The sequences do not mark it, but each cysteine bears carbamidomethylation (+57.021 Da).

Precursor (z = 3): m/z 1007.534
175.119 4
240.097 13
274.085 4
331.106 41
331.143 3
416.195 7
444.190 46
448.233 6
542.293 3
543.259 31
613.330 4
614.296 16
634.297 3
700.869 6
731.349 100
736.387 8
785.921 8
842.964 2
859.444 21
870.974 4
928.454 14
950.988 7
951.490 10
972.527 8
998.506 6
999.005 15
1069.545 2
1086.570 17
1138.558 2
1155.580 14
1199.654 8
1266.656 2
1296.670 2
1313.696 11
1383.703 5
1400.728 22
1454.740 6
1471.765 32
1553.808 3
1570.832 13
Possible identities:
#1 LNSSIVEPKEPAPETADGPYLVIVEQPK (confidence 45%)
#2 VAFSNQQSYIAAISARFVQLQHGEIDK (confidence 20%)
#3 something unlisted (confidence 35%)
More than one sequence is compatible with the scan.
Ion assignments for the leading candidate: none made

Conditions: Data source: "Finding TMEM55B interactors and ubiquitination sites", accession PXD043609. The sample derives from Homo sapiens. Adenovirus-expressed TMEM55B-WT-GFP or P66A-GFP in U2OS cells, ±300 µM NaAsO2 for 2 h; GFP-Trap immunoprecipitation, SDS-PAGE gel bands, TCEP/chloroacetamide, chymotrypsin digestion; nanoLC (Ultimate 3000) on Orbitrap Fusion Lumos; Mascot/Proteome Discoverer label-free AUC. Experimental condition: strain: U2OS; material: cells; genotype: overexpression of TMEM55B-GFP; extract: GFP immunoprecipitation, gel bands. Tandem mass spectra were obtained on Orbitrap Fusion Lumos by means of HCD fragmentation.